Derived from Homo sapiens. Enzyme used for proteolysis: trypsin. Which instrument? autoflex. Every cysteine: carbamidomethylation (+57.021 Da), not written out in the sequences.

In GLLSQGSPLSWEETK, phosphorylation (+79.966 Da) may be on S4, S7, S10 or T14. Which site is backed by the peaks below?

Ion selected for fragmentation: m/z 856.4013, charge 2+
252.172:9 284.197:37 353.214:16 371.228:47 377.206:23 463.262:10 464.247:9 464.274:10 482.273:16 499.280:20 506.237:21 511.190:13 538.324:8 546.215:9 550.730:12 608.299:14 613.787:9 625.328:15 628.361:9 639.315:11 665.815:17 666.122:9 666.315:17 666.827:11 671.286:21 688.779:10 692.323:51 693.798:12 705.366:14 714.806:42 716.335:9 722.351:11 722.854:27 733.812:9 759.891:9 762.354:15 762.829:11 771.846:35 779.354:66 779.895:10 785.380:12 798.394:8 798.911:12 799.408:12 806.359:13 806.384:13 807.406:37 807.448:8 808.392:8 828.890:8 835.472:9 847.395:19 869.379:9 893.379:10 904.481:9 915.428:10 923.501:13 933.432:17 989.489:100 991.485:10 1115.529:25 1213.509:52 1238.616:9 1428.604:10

Ion(s) b4 at 371.228, y11 2+ at 671.286 and y10 at 1213.509: match for S7, no match for S4. Ion evidence (y6 at 779.354, b9 at 933.432 and y8 at 989.489) fits S7, not S10. For y5 at 692.323, y6 at 779.354 and y8 at 989.489, S7 gives a match and placement on T14 gives none. S7 is the modified position, so the peptide reads GLLSQGS(ph)PLSWEETK.

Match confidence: firm, 99%
Interpreted peaks:
  284.197 b3
  353.214 b4-H2O
  371.228 b4
  377.206 y3
  499.280 b5
  506.237 y4
  546.215 WEET internal
  625.328 b7-H3PO4
  665.815 y12-H3PO4 2+
  666.315 y12-H3PO4 2+ M+1
  671.286 y11 2+
  692.323 y5
  714.806 y12 2+
  722.351 y13-H3PO4 2+
  762.354 y13-H2O 2+
  762.829 y13-NH3 2+
  779.354 y6
  807.406 precursor-H3PO4 2+
  835.472 b9-H3PO4
  847.395 precursor-H2O 2+
  915.428 b9-H2O
  933.432 b9
  989.489 y8
  1115.529 y10-H3PO4
  1213.509 y10
  1428.604 y12